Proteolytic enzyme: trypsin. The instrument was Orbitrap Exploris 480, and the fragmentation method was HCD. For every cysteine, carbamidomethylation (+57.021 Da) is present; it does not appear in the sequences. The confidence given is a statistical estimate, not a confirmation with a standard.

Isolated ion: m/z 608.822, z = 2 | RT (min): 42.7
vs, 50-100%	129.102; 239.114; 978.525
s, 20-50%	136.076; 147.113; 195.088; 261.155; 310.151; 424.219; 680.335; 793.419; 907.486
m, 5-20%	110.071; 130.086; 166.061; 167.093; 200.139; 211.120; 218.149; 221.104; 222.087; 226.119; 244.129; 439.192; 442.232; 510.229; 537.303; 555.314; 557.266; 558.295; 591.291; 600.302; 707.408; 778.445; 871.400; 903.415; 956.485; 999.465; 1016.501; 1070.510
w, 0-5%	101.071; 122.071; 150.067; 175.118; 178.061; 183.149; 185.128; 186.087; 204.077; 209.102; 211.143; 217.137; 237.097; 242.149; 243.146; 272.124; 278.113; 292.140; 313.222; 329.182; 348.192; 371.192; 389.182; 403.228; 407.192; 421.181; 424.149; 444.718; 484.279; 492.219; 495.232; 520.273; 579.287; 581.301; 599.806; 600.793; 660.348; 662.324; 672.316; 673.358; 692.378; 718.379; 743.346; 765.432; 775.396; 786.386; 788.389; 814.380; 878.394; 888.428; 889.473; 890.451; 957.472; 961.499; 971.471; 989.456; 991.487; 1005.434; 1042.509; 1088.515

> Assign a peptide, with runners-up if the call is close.
THAEAVALYNK (0.99)

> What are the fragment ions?
110.071 is H immonium, 129.102 is y1-H2O, 130.086 is y1-NH3, 136.076 is Y immonium, 147.113 is y1, 185.128 is internal AL, 209.102 is internal HA, 211.120 is a2, 221.104 is b2-H2O, 239.114 is b2, 242.149 is internal AVA, 243.146 is y2-H2O, 244.129 is y2-NH3, 261.155 is y2, 272.124 is internal AEA, 278.113 is internal YN, 292.140 is b3-H2O, 310.151 is b3, 348.192 is internal ALY, 371.192 is internal AEAV, 407.192 is y3-NH3, 421.181 is b4-H2O, 424.219 is y3, 439.192 is b4, 492.219 is b5-H2O, 510.229 is b5, 520.273 is y4-NH3, 537.303 is y4, 558.295 is y10^2+, 591.291 is b6-H2O, 600.302 is prec-NH3^2+, 662.324 is b7-H2O, 680.335 is b7, 707.408 is y6, 778.445 is y7, 793.419 is b8, 889.473 is y8-H2O, 907.486 is y8, 956.485 is b9, 961.499 is y9-NH3, 978.525 is y9

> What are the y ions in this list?
y1, y2, y3, y4, y6, y7, y8, y9 and y10.

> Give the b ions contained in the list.
b2, b3, b4, b5, b7, b8 and b9.